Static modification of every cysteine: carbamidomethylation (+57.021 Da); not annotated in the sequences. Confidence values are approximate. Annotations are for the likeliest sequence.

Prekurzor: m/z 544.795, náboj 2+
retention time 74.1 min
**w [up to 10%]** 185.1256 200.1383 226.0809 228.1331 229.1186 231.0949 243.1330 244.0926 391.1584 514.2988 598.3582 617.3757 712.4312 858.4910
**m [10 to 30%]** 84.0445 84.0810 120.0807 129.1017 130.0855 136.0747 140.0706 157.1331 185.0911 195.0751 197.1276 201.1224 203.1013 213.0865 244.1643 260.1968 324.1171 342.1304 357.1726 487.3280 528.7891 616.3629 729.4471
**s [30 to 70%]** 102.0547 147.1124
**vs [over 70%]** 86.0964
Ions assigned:
147.1124,y1 +K
260.1968,y2 +L
487.3280,y4 +NL
244.1643,y4(2+)
616.3629,y5 +E
729.4471,y6 +L
858.4910,y7 +E
231.0949,b2 +ET
129.1017,y1-H2O
130.0855,y1-NH3
598.3582,y5-H2O
213.0865,b2-H2O
342.1304,b3-H2O
102.0547,a1
203.1013,a2
200.1383,internal NL-CO
226.0809,internal EN-H2O
228.1331,internal NL
243.1330,internal EL
244.0926,internal EN
357.1726,internal LEN
84.0445,imm(E-H2O)
84.0810,imm(K-NH3)
86.0964,imm(L/I)
Hits: {"ETELENLLK": "high"}
Monoisotopic mass: 1087.5761 Da; Bonds covered: 6 of 8; Protein: DNA topoisomerase 2 (TOP2, P06786); Residues: 1140-1148; Measured neutral mass: 1087.575 Da; Order taken from the database: E1-T2, N6-L7

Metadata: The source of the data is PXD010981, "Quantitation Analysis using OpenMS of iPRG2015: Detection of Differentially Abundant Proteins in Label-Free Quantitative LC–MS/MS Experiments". In terms of species, the sample is from Saccharomyces cerevisiae. Benchmark study testing how statistical analysis affects the detection of differentially abundant proteins in label-free LC-MS/MS. Four samples with a constant yeast tryptic digest background were spiked with six proteins at different known amounts, and each sample was analysed in three acquisitions. This project holds the OpenMS analysis exported to mzTab. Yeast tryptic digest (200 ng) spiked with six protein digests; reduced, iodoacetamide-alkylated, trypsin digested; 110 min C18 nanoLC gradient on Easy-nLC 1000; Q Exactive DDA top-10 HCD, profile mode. Sample conditions: strain: S288c (ATCC 204508); material: tryptic digest of whole cells with spiked-in protein digests; spike-in mixture: sample 1. The protein sample was treated with trypsin for digestion. Fragmentation was carried out by HCD, with Q Exactive as the instrument.